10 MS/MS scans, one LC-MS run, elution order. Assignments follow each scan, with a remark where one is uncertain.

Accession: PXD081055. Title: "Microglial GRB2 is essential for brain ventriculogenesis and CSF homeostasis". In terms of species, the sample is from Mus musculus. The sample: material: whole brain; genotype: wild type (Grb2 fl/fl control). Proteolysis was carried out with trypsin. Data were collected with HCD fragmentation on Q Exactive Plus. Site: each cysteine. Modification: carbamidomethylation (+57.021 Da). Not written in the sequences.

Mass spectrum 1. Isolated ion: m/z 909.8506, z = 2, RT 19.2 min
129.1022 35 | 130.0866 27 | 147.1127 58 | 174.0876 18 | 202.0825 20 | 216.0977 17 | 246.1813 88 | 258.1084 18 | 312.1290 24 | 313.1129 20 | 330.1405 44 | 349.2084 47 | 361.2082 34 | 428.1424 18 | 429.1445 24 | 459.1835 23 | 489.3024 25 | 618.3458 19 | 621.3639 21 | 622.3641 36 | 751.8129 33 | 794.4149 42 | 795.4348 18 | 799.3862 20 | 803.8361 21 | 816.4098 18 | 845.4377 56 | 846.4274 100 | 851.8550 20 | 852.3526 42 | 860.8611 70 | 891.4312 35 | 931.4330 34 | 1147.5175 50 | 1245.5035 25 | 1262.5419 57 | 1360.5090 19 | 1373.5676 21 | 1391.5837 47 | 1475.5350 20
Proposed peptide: NSQEDSEDS[Phospho]EEKDVK (fairly confident)
Peak annotations: [(129.10, "y1-H2O"), (130.09, "y1-NH3"), (147.11, "y1"), (174.09, "a2"), (202.08, "b2"), (216.10, "int(SQ)"), (246.18, "y2"), (258.11, "int(QE)"), (312.13, "b3-H2O"), (313.11, "b3-NH3"), (330.14, "b3"), (361.21, "y3"), (459.18, "b4"), (489.30, "y4"), (618.35, "y5"), (803.84, "y14-H3PO4++"), (816.41, "y7-H3PO4"), (860.86, "precursor-H3PO4++"), (931.43, "y8-H3PO4"), (1147.52, "y10-H3PO4"), (1262.54, "y11-H3PO4"), (1360.51, "y11"), (1391.58, "y12-H3PO4"), (1475.54, "b13-H3PO4")]

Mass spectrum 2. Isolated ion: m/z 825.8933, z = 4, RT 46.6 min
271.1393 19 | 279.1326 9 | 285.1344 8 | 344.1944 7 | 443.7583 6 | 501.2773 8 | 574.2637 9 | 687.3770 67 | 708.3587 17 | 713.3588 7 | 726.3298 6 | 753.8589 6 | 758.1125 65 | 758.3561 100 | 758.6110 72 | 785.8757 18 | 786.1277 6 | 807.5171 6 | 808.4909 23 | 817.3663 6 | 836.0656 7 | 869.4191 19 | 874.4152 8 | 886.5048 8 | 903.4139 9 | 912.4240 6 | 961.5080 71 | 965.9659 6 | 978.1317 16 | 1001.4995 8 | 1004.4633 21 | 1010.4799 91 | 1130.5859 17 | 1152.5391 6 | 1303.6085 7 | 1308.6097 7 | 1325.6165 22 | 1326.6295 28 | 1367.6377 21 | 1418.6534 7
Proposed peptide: AAQPPTETAESSQAEEEKDAVDEAKPKESAR selected as M+1 (fairly confident)
Peak annotations: [(271.14, "b3"), (344.19, "y6++"), (443.76, "y8++"), (687.38, "y6"), (708.36, "y13++"), (758.11, "y28++++"), (886.50, "y8"), (965.97, "y17++"), (978.13, "y27+++"), (1001.50, "y18++"), (1010.48, "y28+++"), (1130.59, "y10"), (1152.54, "y21++"), (1367.64, "y25++")]

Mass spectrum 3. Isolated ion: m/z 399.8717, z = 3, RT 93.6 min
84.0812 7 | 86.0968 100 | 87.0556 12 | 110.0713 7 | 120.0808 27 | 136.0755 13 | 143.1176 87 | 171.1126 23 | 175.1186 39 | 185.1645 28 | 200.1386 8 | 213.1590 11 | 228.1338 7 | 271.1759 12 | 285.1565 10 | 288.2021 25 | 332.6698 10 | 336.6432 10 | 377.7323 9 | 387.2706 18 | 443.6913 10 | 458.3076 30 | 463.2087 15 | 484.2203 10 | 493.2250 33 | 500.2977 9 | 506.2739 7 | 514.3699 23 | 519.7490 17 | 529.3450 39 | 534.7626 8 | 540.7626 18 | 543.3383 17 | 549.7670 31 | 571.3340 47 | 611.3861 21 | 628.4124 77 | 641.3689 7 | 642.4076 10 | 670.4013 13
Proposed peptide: VLVVDQLSMR with a calcium ion in place of two protons (+37.947 Da) (unlocalised) (fairly confident)
Peak annotations: [(86.10, "Imm-L/I"), (175.12, "y1"), (185.16, "a2"), (213.16, "b2"), (443.69, "y7++"), (484.22, "y8-H2O++"), (493.23, "y8++"), (506.27, "y4"), (540.76, "y9-H2O++"), (549.77, "y9++")]

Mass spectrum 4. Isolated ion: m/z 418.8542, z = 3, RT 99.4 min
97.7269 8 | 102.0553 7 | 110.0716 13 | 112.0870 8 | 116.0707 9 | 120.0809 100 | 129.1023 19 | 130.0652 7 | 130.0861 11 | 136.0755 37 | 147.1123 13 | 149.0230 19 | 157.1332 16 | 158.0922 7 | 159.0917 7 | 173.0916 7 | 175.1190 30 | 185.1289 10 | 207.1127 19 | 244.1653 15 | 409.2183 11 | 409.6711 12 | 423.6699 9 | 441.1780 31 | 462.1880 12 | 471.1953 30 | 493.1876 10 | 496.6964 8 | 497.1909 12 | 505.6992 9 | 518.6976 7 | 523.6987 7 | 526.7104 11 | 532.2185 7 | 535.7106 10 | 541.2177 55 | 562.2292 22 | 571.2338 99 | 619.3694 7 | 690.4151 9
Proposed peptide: IAEFAFEYAR and a calcium ion in place of two protons (+37.947 Da), position not fixed by the fragments (fairly confident)
Peak annotations: [(102.06, "Imm-E"), (112.09, "Imm-R-NH3"), (120.08, "Imm-F"), (136.08, "Imm-Y"), (157.13, "a2"), (158.09, "y1-NH3"), (175.12, "y1"), (185.13, "b2"), (409.22, "y3"), (462.19, "y7-H2O++"), (471.20, "y7++"), (526.71, "y8-H2O++"), (535.71, "y8++"), (562.23, "y9-H2O++"), (571.23, "y9++")]

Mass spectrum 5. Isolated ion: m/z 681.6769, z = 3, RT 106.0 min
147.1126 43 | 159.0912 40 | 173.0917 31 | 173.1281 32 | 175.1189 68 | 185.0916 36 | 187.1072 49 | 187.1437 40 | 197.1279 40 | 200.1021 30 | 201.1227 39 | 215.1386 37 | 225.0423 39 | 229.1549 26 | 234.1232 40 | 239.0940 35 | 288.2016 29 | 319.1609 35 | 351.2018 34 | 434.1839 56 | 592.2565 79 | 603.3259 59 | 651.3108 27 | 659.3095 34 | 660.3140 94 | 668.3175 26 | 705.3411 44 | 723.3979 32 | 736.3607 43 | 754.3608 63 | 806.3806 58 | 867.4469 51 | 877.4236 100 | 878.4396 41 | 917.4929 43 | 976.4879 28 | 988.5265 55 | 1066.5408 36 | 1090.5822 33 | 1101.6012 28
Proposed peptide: ATLSDSEIETNSATSAIFGK selected as M+1 (tentative)
Peak annotations: [(147.11, "y1"), (173.09, "b2"), (187.11, "y2-NH3"), (351.20, "y3"), (723.40, "y7")]

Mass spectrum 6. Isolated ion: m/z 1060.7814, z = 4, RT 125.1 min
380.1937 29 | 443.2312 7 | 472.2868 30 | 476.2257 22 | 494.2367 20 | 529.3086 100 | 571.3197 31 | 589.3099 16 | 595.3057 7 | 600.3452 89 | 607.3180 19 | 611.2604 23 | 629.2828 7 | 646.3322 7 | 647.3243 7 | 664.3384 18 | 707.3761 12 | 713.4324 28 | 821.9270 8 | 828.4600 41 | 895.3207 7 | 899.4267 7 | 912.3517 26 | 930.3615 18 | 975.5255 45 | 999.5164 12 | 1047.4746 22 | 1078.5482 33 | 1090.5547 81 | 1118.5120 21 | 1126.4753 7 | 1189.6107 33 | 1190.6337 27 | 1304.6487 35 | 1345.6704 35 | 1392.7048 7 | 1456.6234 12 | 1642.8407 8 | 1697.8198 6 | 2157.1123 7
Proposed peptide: DEPSSLPATPEVTEPM[Oxidation]VVSVPSLESPSLPESSPNHILHSK selected as M+3 (tentative)
Peak annotations: [(611.26, "b6-H2O"), (629.28, "b6"), (664.34, "y12-H2O++"), (821.93, "y15++"), (1078.55, "y20++"), (1345.67, "y12"), (1392.70, "y26++"), (1642.84, "y15")]

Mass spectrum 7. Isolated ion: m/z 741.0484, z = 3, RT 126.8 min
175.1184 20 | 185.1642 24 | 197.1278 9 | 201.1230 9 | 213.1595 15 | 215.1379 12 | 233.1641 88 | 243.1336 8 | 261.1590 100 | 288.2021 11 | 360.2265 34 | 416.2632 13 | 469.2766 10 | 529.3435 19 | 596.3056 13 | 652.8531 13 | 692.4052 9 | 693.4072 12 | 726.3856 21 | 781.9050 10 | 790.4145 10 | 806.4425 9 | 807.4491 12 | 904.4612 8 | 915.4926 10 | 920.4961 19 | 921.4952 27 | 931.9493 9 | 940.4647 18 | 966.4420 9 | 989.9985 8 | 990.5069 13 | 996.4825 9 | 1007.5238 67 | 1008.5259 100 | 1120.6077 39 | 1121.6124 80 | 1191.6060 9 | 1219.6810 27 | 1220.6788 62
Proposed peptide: M[Oxidation]NYQQQLANSAAIRAEIQR (tentative); GNVSTISGLSSQTAGAKGGMEIR (doubtful); IAGVEDIDIQANSAYRYPPK selected as M+1 (doubtful)
The fragments do not clearly separate these candidates.
Peak annotations (top candidate): [(175.12, "y1"), (416.26, "y3")]

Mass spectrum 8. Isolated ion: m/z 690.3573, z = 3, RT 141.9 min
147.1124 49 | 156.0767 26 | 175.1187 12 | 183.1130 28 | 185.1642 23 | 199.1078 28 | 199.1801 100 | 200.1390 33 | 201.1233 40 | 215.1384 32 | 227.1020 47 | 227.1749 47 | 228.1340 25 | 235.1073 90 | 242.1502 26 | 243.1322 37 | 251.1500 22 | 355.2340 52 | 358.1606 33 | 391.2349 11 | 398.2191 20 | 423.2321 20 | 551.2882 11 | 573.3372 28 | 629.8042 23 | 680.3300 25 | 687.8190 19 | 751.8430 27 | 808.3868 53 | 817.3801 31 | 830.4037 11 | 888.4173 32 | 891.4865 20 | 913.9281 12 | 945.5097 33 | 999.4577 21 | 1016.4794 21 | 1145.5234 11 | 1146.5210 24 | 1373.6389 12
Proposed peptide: LLQVLEDLEQAHEEFQK (confident)
Peak annotations: [(147.11, "y1"), (199.18, "a2"), (200.14, "int(QV-CO)"), (215.14, "int(LE-CO)"), (227.17, "b2"), (228.13, "int(QV)"), (242.15, "int(LQ)"), (243.13, "int(LE)"), (355.23, "b3"), (358.16, "int(LED)"), (551.29, "y4"), (629.80, "y10++"), (680.33, "y5"), (751.84, "y12++"), (808.39, "y13++"), (817.38, "y6"), (888.42, "y7"), (999.46, "y8-NH3"), (1016.48, "y8"), (1145.52, "y9"), (1373.64, "y11")]

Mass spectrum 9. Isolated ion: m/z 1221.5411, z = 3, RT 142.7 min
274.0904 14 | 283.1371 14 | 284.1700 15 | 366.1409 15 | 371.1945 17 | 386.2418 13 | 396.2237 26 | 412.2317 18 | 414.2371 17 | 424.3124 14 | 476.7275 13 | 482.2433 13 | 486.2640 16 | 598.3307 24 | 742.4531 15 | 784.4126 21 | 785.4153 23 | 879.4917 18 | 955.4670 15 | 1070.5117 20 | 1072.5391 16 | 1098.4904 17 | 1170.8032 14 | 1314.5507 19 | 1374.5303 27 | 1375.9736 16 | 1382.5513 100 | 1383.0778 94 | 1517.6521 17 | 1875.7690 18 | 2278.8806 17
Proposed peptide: LGGSVLEQIPFLQNCEDEDSDEDDELDSVQHK selected as M+2 (fairly confident)
Peak annotations: [(284.17, "y2"), (371.19, "int(LEQ)"), (386.24, "a5"), (396.22, "b5-H2O"), (412.23, "y3"), (414.24, "b5"), (598.33, "y5"), (784.41, "b8"), (785.42, "b8 isotope"), (879.49, "b9-H2O"), (955.47, "y8"), (1070.51, "y9"), (1382.55, "y23++"), (1875.77, "y16"), (2278.88, "y19")]

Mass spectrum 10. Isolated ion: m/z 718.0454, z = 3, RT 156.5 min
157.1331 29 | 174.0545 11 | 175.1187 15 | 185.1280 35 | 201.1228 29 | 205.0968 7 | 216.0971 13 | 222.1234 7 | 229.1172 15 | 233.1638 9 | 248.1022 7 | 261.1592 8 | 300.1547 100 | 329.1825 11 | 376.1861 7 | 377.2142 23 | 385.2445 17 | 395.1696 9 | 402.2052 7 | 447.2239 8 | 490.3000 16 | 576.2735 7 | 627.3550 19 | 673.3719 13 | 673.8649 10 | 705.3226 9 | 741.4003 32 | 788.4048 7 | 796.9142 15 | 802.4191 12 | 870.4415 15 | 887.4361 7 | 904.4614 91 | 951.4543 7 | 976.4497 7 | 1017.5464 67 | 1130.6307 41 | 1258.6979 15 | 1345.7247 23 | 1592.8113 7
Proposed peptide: LADLFGW[Trp->Kynurenin]SQLIYNHITTR (fairly confident)
Peak annotations: [(157.13, "a2"), (175.12, "y1"), (185.13, "b2"), (201.12, "int(DL-CO)"), (205.10, "int(FG)"), (216.10, "int(SQ)"), (229.12, "int(DL)"), (233.16, "int(LF-CO)"), (248.10, "int(GW[Trp->Kynurenin])"), (261.16, "int(LF)"), (300.15, "b3"), (329.18, "int(SQL)"), (376.19, "int(DLF)"), (377.21, "y3"), (395.17, "int(FGW[Trp->Kynurenin])"), (447.22, "int(ADLF)"), (490.30, "y4"), (627.36, "y5"), (673.37, "y11++"), (741.40, "y6"), (788.40, "y13-NH3++"), (796.91, "y13++"), (870.44, "y14++"), (887.44, "y7-NH3"), (904.46, "y7"), (1017.55, "y8"), (1130.63, "y9"), (1258.70, "y10"), (1345.72, "y11"), (1592.81, "y13")]